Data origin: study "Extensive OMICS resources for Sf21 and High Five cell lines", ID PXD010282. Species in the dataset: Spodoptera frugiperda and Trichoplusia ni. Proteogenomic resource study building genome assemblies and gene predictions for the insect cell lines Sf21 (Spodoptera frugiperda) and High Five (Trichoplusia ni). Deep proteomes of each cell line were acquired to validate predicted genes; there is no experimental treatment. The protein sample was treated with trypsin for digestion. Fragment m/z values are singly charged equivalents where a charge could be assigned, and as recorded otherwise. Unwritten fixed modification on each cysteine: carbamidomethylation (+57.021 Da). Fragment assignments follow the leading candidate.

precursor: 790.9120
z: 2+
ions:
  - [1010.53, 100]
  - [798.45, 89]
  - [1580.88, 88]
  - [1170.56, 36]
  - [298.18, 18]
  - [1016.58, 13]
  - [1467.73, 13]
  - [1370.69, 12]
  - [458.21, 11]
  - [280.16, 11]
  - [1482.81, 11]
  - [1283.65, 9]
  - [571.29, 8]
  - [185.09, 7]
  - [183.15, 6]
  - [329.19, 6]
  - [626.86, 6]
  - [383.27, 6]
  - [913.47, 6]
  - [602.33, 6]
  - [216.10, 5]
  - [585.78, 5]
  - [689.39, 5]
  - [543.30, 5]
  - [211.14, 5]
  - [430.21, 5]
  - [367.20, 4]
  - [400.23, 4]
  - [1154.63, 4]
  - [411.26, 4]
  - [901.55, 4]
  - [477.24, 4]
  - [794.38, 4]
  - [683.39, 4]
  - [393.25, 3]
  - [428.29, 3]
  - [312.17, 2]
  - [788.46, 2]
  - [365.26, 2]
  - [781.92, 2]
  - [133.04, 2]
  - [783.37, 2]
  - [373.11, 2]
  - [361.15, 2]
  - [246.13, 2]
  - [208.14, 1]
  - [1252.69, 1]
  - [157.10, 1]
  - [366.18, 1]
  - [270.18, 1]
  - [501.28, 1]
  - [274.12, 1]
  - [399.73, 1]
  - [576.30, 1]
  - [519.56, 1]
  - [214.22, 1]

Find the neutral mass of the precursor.
By the relation M = (m/z − 1.00728) × 2, M is 1579.809 Da.

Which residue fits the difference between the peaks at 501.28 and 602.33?
The gap equals 101.05 and corresponds to threonine (T), which has a residue mass of 101.05.

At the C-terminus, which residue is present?
It is arginine (R).

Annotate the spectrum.
133.04 = imm(C(cam)), 157.10 = int(PS-CO), 183.15 = a2, 185.09 = int(PS), 211.14 = b2, 270.18 = a3, 280.16 = b3-H2O, 298.18 = b3, 312.17 = y3-NH3, 329.19 = y3, 361.15 = int(SLC), 373.11 = int(CPD), 383.27 = a4, 393.25 = b4-H2O, 399.73 = y8(2+), 400.23 = y4, 411.26 = b4, 458.21 = int(PSLC), 501.28 = y5, 543.30 = a5, 571.29 = b5, 585.78 = y11(2+), 602.33 = y6, 783.37 = b7, 798.45 = y8, 913.47 = y9, 1010.53 = y10, 1170.56 = y11, 1283.65 = y12, 1370.69 = y13, 1467.73 = y14

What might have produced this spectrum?
LPSLCPDPVTTAPGR
ID confidence: 99%

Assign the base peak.
Peak at m/z 1010.53, assigned y10: the last 10 residues (PDPVTTAPGR), charge 1+.

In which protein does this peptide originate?
Ubiquitin conjugation factor E4 B (LOC113507644, A0A7E5X0Y2, Trichoplusia ni), residues 508 to 522.